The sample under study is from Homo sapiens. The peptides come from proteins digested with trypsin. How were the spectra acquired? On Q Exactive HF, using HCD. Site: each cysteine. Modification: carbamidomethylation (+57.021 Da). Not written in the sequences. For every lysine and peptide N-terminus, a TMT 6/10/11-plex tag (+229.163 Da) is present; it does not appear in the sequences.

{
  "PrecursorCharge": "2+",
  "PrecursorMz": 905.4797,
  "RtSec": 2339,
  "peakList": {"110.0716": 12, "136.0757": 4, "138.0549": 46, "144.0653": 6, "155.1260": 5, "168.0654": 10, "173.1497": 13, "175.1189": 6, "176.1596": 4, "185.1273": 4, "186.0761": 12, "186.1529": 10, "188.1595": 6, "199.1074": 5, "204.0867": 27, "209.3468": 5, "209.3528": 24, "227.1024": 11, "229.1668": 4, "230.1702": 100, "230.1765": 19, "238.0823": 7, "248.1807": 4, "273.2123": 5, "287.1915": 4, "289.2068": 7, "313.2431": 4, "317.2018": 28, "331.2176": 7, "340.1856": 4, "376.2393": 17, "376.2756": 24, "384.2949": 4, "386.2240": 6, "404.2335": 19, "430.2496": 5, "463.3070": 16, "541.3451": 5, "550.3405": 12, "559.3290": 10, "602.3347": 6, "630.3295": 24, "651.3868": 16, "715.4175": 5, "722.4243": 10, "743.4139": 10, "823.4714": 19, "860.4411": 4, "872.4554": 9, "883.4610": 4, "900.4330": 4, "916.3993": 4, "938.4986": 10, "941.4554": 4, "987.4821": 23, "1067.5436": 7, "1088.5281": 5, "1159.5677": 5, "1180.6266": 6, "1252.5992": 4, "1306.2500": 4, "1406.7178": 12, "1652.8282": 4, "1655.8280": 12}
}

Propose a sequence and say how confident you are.
SSPELEDTATSSK
Chance of being right: 0.99

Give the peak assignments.
230.1702 intact tag | 289.2068 a1 | 317.2018 b1 | 340.1856 internal-PEL | 376.2393 a2 | 376.2756 y1 | 386.2240 b2-H2O | 404.2335 b2 | 463.3070 y2 | 550.3405 y3 | 602.3347 a4 | 630.3295 b4 | 651.3868 y4 | 715.4175 a5 | 722.4243 y5 | 743.4139 b5 | 823.4714 y6 | 872.4554 b6 | 938.4986 y7 | 987.4821 b7 | 1067.5436 y8 | 1088.5281 b8 | 1159.5677 b9 | 1180.6266 y9 | 1406.7178 y11

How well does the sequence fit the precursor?
The m/z should be 905.4777 in theory, so the error is +2.2 ppm.